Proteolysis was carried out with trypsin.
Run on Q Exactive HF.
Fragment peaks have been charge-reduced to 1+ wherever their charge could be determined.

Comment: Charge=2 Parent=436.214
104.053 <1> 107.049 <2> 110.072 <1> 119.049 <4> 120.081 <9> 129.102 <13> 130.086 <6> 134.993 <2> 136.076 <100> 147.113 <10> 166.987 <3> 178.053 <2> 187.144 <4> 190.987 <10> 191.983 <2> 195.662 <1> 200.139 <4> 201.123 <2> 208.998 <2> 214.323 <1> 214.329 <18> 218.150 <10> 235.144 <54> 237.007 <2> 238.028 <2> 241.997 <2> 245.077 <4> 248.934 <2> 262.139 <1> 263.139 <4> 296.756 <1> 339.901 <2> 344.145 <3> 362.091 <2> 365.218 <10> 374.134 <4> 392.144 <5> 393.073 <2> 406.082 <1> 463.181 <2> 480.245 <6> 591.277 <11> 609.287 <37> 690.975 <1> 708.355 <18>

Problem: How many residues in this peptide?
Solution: A total of 7 residues.

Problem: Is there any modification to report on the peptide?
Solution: No, none.

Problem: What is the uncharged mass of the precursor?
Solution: 870.413 Da = 2 × (m/z − 1.00728).

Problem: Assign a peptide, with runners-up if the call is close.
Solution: YVEDFAK - very strong, 99%

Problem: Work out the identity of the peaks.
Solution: F immonium at 120.081; y1-H2O at 129.102; y1-NH3 at 130.086; Y immonium at 136.076; y1 at 147.113; y2-H2O at 200.139; y2-NH3 at 201.123; y2 at 218.150; a2 at 235.144; internal-ED at 245.077; b2 at 263.139; internal-VED at 344.145; y3 at 365.218; internal-EDF-H2O at 374.134; internal-EDF at 392.144; internal-EDFA at 463.181; y4 at 480.245; y5-H2O at 591.277; y5 at 609.287; y6 at 708.355

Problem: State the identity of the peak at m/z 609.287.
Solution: The ion y5 gives the peak at m/z 609.287; it corresponds to the last 5 residues (EDFAK), charge 1+.

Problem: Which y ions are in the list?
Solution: y1, y2, y3, y4, y5 and y6.

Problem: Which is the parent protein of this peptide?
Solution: Ribulose-phosphate 3-epimerase (rpe, P74061), residues 77 to 83.

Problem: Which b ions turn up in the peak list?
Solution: b2.